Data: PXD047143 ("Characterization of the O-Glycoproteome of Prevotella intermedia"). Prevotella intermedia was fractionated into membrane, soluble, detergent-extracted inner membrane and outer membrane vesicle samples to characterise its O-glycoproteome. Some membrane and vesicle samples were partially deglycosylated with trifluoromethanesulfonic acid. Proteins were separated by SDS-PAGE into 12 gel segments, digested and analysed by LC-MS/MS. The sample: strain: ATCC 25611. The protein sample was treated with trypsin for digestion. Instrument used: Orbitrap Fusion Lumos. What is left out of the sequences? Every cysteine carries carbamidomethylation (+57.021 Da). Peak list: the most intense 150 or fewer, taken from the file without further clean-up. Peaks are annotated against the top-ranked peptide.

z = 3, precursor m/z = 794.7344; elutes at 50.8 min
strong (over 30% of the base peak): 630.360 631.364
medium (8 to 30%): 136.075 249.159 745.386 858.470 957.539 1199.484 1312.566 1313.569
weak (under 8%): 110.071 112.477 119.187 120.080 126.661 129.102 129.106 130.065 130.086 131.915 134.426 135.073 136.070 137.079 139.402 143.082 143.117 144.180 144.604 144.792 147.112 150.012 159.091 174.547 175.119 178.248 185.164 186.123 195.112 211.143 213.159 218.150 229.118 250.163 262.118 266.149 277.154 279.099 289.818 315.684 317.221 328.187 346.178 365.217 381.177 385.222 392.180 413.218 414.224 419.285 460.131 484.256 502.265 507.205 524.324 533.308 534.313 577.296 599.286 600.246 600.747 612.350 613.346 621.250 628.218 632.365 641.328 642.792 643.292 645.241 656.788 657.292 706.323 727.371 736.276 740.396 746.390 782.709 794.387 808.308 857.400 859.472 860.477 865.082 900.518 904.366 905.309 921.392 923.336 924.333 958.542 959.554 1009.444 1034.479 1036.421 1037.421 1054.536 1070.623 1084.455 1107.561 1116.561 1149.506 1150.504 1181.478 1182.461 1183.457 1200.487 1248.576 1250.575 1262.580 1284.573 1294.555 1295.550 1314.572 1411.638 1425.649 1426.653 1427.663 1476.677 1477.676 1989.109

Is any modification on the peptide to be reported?
No reportable modification.

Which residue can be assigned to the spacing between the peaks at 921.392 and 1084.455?
A residue mass of 163.063, that of tyrosine (Y), matches the observed gap of 163.063.

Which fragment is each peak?
147.11 = y(1), 218.15 = y(2), 365.22 = y(3), 533.31 = y(5), 630.36 = y(6), 315.68 = y(6)++, 745.39 = y(7), 858.47 = y(8), 957.54 = y(9), 1070.62 = y(10), 277.15 = b(2), 392.18 = b(3), 507.21 = b(4), 621.25 = b(5), 736.28 = b(6), 921.39 = b(8), 1084.46 = b(9), 1199.48 = b(10), 600.25 = b(10)++, 1312.57 = b(11), 656.79 = b(11)++, 1425.65 = b(12), 129.10 = y(1)-H2O, 130.09 = y(1)-NH3, 727.37 = y(7)-H2O, 904.37 = b(8)-NH3, 1181.48 = b(10)-H2O, 1182.46 = b(10)-NH3, 1294.56 = b(11)-H2O, 1295.55 = b(11)-NH3, 249.16 = a(2), 1284.57 = a(11), 185.16 = int(IV-CO), 186.12 = int(GK), 195.11 = int(PP), 213.16 = int(IV), 229.12 = int(LD), 266.15 = int(PPA), 279.10 = int(YD), 328.19 = int(VLD), 381.18 = int(DPPA), 413.22 = int(PPAF), 460.13 = int(DDND), 484.26 = int(PPAFA), 120.08 = imm(F), 136.08 = imm(Y), 137.08 = imm(Y) M+1, 250.16 = a(2) M+1, 414.22 = int(PPAF) M+1, 534.31 = y(5) M+1, 600.75 = b(10)++ M+1, 631.36 = y(6) M+1, 632.37 = y(6) M+2, 657.29 = b(11)++ M+1, 746.39 = y(7) M+1, 859.47 = y(8) M+1, 860.48 = y(8) M+2, 958.54 = y(9) M+1, 959.55 = y(9) M+2, 1183.46 = b(10)-NH3 M+1, 1200.49 = b(10) M+1, 1313.57 = b(11) M+1, 1314.57 = b(11) M+2, 1426.65 = b(12) M+1, 1427.66 = b(12) M+2

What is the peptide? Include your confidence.
YLDDNDGKYDLIVLDPPAFAK
Assignment confidence: 99%